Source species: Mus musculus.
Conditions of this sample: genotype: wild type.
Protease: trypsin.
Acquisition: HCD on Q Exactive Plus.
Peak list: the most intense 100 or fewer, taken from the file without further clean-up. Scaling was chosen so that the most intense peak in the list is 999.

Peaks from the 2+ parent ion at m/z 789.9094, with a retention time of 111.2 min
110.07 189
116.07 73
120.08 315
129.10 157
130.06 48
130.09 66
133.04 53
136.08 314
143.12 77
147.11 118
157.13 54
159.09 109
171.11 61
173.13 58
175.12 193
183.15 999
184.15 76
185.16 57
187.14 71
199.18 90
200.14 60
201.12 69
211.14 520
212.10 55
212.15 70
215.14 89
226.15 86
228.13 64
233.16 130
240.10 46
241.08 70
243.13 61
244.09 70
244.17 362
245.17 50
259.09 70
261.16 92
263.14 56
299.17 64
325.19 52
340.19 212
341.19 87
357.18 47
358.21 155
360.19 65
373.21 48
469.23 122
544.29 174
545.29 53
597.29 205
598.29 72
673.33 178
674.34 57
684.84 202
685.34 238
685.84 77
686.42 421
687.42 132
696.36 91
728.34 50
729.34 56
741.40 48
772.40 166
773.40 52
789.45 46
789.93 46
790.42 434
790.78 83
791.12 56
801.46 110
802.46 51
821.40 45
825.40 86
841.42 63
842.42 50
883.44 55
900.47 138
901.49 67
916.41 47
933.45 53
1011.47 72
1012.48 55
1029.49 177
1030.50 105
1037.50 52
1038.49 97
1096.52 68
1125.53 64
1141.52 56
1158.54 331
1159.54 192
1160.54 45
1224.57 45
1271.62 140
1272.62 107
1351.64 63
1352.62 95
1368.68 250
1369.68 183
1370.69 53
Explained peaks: y1 (147.11), y2 (244.17), y3 (358.21), y4 (544.29), y5 (673.33), y6 (772.40), y8 (1029.49), y9 (1158.54), y10 (1271.62), y11 (1368.68), y11 2+ (684.84), b2 (211.14), y1-H2O (129.10), y1-NH3 (130.09), y2-H2O (226.15), y3-NH3 (341.19), y7-NH3 (883.44), y9-NH3 (1141.52), y11-NH3 (1351.64), a2 (183.15), internal-QV-CO (200.14), internal-NP (212.10), internal-LE-CO (215.14), internal-QV (228.13), internal-EE-H2O (241.08), internal-LE (243.13), internal-EE (259.09), internal-PLE (340.19), internal-EQV (357.18), internal-PLEE (469.23), internal-PLEEQ (597.29), internal-PLEEQV (696.36), immonium W (159.09), a2 13C (184.15), b2 13C (212.15), y2 13C (245.17), y4 13C (545.29), internal-PLEEQ 13C (598.29), y5 13C (674.34), y11 2+ 13C (685.34), y11 2+ 13C2 (685.84), y6 13C (773.40), y8 13C (1030.50), y9 13C (1159.54), y9 13C2 (1160.54), y10 13C (1272.62), y11 13C (1369.68), y11 13C2 (1370.69)
Putative peptide: PLPLEEQVEWNPK
Estimated confidence: very strong
Mods: none | Share of listed intensity explained: 59% | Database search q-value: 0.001 | Protein match: Lysophosphatidic acid phosphatase type 6 (Acp6, Q8BP40) | Organism: Mus musculus | Order not shown by the fragments: P1-L2, E6-Q7